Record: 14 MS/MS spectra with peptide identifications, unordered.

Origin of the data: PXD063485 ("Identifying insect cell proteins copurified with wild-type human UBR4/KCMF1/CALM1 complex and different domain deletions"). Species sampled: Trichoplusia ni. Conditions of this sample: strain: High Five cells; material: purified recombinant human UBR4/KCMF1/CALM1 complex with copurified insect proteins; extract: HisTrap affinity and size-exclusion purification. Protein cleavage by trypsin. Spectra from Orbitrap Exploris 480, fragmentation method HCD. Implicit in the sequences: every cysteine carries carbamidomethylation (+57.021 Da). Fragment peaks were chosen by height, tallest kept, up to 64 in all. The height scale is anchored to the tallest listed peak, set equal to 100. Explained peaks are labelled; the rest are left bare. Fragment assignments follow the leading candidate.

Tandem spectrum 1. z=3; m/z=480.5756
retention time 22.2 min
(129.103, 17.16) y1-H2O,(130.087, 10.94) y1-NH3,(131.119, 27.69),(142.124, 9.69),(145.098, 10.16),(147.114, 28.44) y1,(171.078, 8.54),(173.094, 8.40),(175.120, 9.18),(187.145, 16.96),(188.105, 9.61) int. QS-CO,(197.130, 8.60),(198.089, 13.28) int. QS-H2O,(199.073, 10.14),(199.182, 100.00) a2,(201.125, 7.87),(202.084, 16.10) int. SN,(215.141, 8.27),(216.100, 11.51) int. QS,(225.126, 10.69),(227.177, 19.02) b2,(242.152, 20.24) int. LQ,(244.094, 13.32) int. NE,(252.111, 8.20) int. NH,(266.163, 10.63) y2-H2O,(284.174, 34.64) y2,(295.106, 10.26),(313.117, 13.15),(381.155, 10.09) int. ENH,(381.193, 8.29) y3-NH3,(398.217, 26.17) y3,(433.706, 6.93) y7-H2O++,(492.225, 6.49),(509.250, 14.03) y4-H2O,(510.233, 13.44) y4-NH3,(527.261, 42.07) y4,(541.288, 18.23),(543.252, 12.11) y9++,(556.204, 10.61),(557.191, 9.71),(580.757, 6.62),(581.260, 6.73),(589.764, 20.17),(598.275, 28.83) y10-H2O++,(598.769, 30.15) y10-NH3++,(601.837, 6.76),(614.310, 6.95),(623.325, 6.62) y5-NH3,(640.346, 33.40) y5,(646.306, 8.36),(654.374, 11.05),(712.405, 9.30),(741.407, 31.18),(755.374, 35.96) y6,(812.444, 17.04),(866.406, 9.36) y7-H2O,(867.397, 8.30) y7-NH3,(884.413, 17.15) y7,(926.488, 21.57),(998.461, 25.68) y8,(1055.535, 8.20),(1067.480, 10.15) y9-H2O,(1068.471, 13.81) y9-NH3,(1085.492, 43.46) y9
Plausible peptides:
1) ILQSNEDIENHK	0.99
Protein's organism: Trichoplusia ni
Observed mass: 1438.705 Da

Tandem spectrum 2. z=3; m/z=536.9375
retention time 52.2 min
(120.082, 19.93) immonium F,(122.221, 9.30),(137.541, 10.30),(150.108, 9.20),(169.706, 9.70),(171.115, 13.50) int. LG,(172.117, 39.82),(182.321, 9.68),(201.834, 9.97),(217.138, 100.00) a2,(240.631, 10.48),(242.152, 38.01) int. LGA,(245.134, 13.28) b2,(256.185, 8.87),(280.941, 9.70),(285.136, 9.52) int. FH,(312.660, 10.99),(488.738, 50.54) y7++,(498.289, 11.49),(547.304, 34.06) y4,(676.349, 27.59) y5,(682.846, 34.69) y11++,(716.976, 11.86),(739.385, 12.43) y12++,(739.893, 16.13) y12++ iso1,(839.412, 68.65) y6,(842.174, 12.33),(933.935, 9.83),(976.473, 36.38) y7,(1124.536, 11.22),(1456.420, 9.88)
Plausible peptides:
1) MLGALFHYEPQFR	0.99
Protein's organism: Trichoplusia ni
Observed mass: 1607.791 Da

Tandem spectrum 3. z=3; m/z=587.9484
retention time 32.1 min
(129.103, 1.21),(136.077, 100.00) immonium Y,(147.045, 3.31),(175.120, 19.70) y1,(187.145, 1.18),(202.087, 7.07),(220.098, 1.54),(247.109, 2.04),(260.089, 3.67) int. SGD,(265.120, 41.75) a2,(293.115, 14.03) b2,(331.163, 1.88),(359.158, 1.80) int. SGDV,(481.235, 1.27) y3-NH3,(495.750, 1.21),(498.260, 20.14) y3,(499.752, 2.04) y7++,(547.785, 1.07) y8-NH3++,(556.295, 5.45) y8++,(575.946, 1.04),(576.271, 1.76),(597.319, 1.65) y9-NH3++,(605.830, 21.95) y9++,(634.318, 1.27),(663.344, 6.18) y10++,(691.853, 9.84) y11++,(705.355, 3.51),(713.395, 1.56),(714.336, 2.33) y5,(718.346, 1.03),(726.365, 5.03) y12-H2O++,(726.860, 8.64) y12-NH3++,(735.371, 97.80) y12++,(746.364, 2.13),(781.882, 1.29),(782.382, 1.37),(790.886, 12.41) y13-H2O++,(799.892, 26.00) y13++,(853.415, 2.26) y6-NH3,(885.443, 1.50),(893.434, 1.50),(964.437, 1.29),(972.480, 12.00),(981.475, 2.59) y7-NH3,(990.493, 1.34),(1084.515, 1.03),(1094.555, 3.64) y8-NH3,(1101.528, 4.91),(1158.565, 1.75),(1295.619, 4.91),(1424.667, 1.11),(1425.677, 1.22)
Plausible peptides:
1) YESGDVLQRTDWHR	0.99
Protein's organism: Trichoplusia ni
Observed mass: 1760.823 Da

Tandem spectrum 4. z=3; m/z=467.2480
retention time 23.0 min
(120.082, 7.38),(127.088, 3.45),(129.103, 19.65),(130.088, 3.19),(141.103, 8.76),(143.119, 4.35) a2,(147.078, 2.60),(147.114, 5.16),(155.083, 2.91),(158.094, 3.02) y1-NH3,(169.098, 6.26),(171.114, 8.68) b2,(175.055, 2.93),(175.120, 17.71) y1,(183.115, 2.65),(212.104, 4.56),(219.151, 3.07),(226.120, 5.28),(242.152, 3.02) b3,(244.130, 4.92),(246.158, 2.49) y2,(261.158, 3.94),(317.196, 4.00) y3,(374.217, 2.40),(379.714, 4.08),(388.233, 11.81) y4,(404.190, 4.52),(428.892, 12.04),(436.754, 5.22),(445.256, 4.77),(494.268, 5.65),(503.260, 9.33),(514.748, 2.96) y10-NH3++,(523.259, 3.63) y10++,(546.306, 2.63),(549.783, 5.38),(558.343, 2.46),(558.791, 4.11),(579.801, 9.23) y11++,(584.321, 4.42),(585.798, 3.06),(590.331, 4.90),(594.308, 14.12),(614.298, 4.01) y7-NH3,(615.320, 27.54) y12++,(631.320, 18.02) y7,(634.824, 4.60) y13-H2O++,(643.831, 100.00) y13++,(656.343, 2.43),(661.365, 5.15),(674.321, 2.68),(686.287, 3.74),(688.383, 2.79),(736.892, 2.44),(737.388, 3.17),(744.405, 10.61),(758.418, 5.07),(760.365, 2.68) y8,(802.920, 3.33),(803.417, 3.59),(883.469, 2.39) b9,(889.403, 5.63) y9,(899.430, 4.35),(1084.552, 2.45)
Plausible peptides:
1) LGALREEGGEAAAR	0.99
Observed mass: 1398.722 Da

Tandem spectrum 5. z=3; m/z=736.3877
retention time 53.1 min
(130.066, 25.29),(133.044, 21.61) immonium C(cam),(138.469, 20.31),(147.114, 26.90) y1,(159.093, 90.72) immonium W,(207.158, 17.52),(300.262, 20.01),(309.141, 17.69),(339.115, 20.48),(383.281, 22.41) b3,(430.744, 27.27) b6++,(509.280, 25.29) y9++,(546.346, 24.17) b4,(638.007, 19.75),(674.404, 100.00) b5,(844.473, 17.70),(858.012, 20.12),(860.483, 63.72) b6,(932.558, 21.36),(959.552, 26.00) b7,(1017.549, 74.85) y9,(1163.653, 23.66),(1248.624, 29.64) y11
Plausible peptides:
1) RLLYQWVCAPSCNLSVIK	0.90
Protein's organism: Trichoplusia ni
Observed mass: 2206.141 Da

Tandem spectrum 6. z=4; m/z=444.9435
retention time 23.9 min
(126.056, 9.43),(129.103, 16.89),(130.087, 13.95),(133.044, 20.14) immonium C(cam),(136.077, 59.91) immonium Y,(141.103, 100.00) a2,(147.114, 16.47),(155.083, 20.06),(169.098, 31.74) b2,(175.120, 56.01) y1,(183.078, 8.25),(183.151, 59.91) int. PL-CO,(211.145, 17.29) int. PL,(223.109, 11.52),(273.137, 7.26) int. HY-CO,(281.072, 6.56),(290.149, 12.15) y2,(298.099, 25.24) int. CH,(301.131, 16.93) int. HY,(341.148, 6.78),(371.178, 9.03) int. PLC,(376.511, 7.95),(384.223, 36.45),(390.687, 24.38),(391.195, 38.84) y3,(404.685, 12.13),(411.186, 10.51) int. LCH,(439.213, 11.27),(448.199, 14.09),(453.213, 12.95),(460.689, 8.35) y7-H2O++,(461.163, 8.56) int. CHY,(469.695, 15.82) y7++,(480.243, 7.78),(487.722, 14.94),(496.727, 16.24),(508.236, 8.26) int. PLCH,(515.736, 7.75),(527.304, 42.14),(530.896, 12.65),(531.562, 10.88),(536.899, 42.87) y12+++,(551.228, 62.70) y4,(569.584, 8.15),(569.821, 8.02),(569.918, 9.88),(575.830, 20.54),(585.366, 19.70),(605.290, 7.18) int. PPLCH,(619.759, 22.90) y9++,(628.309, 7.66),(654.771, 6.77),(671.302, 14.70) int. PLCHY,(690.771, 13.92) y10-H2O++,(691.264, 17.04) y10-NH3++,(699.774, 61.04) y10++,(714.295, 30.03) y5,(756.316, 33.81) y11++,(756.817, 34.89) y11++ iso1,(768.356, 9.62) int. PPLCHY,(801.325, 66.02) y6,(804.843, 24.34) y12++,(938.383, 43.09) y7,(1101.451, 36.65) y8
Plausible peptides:
1) APPLCHYHSYCTDR	0.99
Protein's organism: Trichoplusia ni
Observed mass: 1775.745 Da

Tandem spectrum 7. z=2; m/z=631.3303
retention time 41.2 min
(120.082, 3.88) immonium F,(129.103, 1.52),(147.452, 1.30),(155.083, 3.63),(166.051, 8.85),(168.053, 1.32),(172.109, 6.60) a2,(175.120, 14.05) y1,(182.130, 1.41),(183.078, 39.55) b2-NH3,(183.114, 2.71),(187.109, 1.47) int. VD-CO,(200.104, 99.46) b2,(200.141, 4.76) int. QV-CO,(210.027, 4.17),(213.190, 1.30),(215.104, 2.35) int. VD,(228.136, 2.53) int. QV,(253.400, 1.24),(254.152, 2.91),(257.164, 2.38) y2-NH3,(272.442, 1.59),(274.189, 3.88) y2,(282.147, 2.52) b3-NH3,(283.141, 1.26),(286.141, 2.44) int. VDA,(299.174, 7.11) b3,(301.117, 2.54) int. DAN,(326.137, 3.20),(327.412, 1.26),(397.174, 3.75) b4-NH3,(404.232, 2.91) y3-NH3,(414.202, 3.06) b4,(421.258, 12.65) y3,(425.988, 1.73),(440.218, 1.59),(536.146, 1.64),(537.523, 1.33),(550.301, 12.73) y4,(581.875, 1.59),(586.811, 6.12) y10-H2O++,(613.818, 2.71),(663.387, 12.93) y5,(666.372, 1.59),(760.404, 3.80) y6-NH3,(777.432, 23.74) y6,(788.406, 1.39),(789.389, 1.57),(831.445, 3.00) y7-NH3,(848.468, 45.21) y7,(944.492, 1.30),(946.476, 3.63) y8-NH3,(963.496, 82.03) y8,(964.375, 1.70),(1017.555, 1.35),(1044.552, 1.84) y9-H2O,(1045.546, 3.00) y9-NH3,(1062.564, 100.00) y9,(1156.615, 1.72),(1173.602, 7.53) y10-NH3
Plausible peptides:
1) AQVDANLEFVR	0.99
Protein's organism: Trichoplusia ni
Observed mass: 1260.646 Da

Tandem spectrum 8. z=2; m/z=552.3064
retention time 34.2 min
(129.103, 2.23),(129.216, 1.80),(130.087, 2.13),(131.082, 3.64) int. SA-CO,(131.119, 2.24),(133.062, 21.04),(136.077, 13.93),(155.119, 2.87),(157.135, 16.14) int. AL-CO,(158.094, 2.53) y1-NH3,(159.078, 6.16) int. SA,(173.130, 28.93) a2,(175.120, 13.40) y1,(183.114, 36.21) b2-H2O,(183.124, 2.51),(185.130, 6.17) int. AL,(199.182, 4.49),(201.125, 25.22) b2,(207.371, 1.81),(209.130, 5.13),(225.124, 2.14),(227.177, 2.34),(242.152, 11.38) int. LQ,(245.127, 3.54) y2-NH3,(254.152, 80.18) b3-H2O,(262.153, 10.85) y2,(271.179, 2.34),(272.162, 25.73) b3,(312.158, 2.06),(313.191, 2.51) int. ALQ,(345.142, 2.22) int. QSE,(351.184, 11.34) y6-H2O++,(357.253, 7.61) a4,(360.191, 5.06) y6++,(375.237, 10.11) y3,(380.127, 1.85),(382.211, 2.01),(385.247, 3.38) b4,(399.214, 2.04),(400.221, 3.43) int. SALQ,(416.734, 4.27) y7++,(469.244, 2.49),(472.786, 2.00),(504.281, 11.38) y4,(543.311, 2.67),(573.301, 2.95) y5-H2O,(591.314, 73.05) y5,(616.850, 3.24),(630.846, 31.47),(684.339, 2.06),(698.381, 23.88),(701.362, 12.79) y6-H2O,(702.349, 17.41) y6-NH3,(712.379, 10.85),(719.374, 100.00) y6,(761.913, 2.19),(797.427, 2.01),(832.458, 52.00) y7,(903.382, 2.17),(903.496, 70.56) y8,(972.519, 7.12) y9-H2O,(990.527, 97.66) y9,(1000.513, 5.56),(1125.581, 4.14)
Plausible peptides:
1) ISALQSELSR	0.99
Protein's organism: Trichoplusia ni
Observed mass: 1102.598 Da

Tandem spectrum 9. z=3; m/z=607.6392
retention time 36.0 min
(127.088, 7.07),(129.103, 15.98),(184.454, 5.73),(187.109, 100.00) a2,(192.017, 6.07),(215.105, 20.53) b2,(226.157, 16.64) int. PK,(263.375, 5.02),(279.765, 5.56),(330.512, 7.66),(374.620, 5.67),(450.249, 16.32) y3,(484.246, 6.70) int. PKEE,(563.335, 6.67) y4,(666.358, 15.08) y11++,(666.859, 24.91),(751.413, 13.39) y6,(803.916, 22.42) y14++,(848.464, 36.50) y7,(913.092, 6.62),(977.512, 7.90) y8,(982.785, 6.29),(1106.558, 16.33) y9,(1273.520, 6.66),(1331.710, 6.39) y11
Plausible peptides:
1) DVSSTPKEEPSTLFQR	0.99
Protein's organism: Trichoplusia ni
Observed mass: 1819.896 Da

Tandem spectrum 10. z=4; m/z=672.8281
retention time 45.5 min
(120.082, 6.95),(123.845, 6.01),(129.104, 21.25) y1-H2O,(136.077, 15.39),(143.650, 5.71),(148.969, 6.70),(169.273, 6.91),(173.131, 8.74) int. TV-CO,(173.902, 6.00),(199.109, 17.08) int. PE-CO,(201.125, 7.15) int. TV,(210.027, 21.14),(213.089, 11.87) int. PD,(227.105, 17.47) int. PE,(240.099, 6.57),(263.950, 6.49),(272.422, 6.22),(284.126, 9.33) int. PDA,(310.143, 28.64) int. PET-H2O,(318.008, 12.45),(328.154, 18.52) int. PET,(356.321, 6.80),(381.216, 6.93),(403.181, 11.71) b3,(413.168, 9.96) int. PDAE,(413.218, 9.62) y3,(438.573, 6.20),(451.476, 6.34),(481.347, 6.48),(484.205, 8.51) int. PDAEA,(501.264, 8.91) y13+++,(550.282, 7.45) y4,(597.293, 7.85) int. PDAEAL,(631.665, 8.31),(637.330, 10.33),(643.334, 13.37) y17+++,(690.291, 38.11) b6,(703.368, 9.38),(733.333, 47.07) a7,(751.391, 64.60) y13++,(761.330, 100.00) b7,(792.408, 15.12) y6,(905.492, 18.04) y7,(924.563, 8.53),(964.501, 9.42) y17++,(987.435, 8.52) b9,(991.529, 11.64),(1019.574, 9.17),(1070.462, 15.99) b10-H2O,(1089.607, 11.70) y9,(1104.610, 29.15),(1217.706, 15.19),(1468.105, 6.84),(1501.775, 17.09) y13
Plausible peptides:
1) RMDETGAPETVPDAEALLELHHEK	0.90
Protein's organism: Trichoplusia ni
Observed mass: 2687.283 Da

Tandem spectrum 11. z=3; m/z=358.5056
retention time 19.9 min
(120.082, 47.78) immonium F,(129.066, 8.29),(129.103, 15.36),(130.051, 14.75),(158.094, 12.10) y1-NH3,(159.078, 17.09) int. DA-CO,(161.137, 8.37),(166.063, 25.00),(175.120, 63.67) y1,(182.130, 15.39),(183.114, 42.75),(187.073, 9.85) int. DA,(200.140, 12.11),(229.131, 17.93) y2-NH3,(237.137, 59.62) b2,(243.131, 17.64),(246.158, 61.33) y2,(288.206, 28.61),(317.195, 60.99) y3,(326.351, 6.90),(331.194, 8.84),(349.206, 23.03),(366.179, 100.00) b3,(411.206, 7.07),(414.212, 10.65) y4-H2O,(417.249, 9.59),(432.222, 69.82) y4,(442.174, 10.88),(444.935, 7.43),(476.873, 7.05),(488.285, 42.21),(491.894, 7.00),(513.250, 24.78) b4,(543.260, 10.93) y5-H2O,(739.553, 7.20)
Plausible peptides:
1) VHEFEDAAR	0.99
Protein's organism: Trichoplusia ni
Observed mass: 1072.495 Da

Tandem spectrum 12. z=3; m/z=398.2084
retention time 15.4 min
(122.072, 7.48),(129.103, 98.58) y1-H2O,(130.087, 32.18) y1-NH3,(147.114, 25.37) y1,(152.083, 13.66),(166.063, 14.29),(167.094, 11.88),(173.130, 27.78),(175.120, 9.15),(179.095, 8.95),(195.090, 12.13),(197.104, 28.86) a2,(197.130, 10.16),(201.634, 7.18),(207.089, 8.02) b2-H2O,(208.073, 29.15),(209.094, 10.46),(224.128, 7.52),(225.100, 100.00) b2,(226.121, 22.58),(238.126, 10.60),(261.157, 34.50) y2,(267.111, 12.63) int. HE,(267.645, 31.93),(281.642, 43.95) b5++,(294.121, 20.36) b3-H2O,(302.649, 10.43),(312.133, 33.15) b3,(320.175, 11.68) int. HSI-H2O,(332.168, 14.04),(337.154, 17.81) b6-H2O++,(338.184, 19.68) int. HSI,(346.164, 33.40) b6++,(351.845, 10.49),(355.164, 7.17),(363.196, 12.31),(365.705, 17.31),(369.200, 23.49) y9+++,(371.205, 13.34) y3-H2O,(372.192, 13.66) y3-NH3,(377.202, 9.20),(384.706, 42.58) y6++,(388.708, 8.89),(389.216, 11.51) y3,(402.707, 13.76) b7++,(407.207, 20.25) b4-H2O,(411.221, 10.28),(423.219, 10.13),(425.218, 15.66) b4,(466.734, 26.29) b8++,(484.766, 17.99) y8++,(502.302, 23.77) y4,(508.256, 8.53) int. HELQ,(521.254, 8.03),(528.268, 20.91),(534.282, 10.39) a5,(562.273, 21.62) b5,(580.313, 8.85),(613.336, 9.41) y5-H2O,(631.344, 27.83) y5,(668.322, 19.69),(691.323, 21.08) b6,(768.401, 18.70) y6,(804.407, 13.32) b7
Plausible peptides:
1) SHSIHELQNK	0.99
Protein's organism: Trichoplusia ni
Observed mass: 1191.603 Da

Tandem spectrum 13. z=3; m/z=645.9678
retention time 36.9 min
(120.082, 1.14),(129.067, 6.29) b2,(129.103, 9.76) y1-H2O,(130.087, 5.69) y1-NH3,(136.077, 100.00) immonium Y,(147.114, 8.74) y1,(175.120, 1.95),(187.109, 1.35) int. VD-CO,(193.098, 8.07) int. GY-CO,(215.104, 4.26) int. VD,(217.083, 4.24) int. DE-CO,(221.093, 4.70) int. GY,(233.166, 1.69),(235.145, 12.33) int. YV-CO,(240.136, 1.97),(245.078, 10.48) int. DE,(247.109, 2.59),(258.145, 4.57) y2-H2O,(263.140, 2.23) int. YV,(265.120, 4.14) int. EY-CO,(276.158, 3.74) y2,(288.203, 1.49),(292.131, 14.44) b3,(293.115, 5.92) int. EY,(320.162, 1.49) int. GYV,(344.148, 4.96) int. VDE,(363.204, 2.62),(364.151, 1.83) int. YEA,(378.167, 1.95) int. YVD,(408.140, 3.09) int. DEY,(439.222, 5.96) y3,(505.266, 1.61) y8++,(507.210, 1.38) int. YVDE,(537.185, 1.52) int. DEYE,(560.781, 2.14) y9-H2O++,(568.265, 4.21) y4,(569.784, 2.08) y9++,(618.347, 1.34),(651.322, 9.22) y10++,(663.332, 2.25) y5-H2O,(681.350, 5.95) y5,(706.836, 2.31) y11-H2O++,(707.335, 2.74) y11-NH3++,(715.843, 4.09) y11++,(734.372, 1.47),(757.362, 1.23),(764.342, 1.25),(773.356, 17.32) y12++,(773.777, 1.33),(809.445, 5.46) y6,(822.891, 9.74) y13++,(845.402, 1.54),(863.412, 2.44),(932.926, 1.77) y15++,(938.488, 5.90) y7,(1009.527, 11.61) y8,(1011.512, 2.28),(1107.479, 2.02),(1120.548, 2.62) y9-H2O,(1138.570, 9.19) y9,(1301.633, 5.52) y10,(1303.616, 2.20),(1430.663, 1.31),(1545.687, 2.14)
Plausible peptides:
1) AGYVDEYEAEKLEYEK	0.99
Protein's organism: Trichoplusia ni
Observed mass: 1934.882 Da

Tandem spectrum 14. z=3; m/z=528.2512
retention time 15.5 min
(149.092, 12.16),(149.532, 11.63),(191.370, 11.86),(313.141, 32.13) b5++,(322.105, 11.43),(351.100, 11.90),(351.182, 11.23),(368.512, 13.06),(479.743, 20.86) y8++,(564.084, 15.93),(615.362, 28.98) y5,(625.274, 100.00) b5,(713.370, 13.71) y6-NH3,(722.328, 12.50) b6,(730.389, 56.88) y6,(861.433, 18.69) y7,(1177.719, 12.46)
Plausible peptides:
1) RHDTDPMDTNRPK	0.90
Protein's organism: Trichoplusia ni
Observed mass: 1581.732 Da